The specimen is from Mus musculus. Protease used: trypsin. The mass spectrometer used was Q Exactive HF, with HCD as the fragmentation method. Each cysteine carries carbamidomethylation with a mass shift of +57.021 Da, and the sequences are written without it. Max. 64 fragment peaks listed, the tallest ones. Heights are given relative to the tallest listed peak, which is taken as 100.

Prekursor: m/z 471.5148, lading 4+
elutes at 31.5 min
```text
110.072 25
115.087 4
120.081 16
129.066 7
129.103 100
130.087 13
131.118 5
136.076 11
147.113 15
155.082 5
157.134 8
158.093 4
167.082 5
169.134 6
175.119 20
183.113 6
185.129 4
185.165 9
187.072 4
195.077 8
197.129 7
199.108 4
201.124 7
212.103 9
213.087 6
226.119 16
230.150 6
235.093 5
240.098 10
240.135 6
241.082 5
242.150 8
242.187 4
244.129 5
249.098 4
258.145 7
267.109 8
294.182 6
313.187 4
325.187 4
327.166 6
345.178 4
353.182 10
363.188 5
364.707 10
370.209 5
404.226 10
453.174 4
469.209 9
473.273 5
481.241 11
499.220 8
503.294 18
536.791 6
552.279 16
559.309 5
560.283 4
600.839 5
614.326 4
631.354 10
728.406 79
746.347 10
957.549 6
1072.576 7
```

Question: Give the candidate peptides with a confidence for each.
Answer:
#1 QEIQALKDTKPQVQTR (prob. 99%)

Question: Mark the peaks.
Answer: 158.093 is y1-17, 175.119 is y1, 240.098 is b2-18, 241.082 is b2-17, 313.187 is int IQA, 325.187 is int PQV, 327.166 is int KDT-18, 345.178 is int KDT, 353.182 is b3-18, 364.707 is y6^2+, 404.226 is y3, 473.273 is int KDTK, 481.241 is b4-18, 503.294 is y4, 536.791 is y9^2+, 552.279 is b5-18, 600.839 is y10^2+, 614.326 is y5-17, 631.354 is y5, 728.406 is y6, 957.549 is y8, 1072.576 is y9

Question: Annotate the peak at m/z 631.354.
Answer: Ion: y5. m/z: 631.354. Corresponds to the last 5 residues (QVQTR), charge 1+.

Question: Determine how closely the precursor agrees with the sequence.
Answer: A theoretical m/z of 471.5141 puts the error at +1.5 ppm.